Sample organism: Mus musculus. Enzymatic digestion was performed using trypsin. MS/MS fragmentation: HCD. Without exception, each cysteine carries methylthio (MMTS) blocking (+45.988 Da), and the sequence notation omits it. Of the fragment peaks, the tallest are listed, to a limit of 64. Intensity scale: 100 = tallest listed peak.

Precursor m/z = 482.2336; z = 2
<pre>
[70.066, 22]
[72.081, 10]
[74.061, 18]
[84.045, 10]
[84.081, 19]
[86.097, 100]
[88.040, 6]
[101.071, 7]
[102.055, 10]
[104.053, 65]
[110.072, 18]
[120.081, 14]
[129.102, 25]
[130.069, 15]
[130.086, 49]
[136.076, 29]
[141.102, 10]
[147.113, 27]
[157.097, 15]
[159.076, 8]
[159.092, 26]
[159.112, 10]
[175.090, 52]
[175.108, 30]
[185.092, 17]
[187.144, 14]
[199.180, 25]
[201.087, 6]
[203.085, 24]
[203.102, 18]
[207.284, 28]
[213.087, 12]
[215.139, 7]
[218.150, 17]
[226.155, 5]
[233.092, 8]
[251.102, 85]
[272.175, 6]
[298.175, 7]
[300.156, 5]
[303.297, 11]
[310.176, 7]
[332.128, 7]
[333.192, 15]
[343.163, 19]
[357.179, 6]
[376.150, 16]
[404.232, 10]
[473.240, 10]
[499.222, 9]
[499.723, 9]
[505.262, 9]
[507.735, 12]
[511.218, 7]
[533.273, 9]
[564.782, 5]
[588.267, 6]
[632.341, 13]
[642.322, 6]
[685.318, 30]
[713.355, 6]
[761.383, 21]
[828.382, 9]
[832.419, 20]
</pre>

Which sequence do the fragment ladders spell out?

The precursor has m/z 482.2336 and charge 2+, which gives a neutral mass of 962.453 Da.

Reading the y ions from the C-terminus, with water plus a proton (19.018) as the start:
y1 147.113: +128.095 = K
y2 333.192: +186.079 = W
y3 404.232: +71.040 = A
y4 533.273: +129.041 = E
y5 632.341: +99.068 = V
y6 761.383: +129.042 = E
y7 832.419: +71.036 = A
The gap from the last y ion to the whole peptide (MH+) is 131.04, which corresponds to M

b-ion series, N-terminus onward, starting at 1.007 (a proton):
b2 203.085: +202.078 = a gap that could be A + M, or D + S, or T + T
b3 332.128: +129.043 = E

Match = MAEVEAWK, mass (calc.) = 962.453 Da.

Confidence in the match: 0.99
Identified fragments: imm(V) at 72.081, imm(E-H2O) at 84.045, imm(K-NH3) at 84.081, imm(E) at 102.055, imm(M) at 104.053, y1-H2O+ at 129.102, y1-NH3+ at 130.086, y1+ at 147.113, imm(W) at 159.092, a2+ at 175.090, b2+ at 203.085, AEV internal at 300.156, b3+ at 332.128, y2+ at 333.192, y3+ at 404.232, y4+ at 533.273, y5+ at 632.341, y6+ at 761.383, y7+ at 832.419
Probable second peptide in the scan: TTIIWDAHTGEAK [z=3] - b2+ at 203.102, y2+ at 218.150, y5+ at 505.262, y6+ at 642.322, y7+ at 713.355, y8+ at 828.382